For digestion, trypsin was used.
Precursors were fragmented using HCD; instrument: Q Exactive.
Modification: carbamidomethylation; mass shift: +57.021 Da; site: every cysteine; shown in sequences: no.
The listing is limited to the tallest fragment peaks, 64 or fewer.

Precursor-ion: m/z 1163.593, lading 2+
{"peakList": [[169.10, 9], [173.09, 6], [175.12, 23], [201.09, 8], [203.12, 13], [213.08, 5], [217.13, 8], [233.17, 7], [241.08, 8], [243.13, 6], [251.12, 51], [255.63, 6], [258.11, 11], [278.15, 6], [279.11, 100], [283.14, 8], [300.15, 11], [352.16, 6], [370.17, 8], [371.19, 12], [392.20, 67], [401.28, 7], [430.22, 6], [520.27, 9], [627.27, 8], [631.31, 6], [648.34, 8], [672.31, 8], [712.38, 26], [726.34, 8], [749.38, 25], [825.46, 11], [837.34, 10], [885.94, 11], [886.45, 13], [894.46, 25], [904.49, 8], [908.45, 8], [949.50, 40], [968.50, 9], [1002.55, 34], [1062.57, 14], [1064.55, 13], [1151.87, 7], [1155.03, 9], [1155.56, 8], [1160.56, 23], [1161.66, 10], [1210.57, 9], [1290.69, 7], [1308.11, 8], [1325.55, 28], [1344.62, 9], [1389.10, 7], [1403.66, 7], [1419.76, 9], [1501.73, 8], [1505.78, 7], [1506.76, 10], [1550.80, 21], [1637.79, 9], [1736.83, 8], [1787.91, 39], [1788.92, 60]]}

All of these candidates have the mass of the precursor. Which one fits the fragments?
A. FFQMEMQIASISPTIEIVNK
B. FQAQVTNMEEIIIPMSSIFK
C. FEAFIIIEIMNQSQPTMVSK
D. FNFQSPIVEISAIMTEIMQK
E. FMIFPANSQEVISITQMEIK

E fits best.

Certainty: very strong
Matched peaks: 169.10 internal PA; 243.13 internal EI; 251.12 a2; 258.11 internal QE; 279.11 b2; 283.14 internal PAN; 370.17 internal PANS; 392.20 b3; 520.27 y4; 627.27 internal PANSQE; 631.31 y5-NH3; 648.34 y5; 749.38 y6; 885.94 y16-NH3 2+; 886.45 y16-NH3 2+ isotope; 894.46 y16 2+; 949.50 y8; 1062.57 y9; 1161.66 y10; 1290.69 y11; 1505.78 y13; 1787.91 y16; 1788.92 b16-H2O